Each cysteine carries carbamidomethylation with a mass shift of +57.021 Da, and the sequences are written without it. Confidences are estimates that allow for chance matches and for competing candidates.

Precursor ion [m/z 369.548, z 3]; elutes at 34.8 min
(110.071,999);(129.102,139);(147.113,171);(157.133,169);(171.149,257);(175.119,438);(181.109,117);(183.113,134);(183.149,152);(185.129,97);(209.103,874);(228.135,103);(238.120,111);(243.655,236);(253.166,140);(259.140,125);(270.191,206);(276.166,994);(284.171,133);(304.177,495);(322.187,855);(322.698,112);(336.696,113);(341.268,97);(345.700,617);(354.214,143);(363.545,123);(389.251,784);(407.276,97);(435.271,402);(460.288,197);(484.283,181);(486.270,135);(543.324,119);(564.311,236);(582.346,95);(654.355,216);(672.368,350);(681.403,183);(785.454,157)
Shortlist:
- HALLET(-18.01)ALTR (fairly confident)
Chemical formula: C49H83N15O14
Share of listed intensity explained: 69%
Backbone bonds with an ion: 8 of 9
Fragment ions:
- imm. H, 110.071
- AL-CO internal, 157.133
- y(1), 175.119
- a(2), 181.109
- AL internal, 185.129
- b(2), 209.103
- y(2)-NH3, 259.140
- y(2), 276.166
- b(3)-H2O, 304.177
- b(3), 322.187
- precursor-H2O³⁺, 363.545
- y(3), 389.251
- a(4), 407.276
- b(4), 435.271
- y(4), 460.288
- y(5), 543.324
- b(5), 564.311
- y(6)-H2O, 654.355
- y(6), 672.368
- y(7), 785.454

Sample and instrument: The study's record names Homo sapiens and Mus musculus. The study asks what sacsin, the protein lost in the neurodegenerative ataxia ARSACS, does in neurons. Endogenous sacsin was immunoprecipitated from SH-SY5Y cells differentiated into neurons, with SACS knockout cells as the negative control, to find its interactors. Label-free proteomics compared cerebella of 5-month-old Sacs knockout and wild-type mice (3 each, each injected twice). The sample: strain: C57BL/6; material: cerebellum; genotype: Sacs knockout; extract: whole tissue lysate (8 M urea); method: Orbitrap Exploris 480. Protease used: trypsin. Peptides were fragmented with HCD.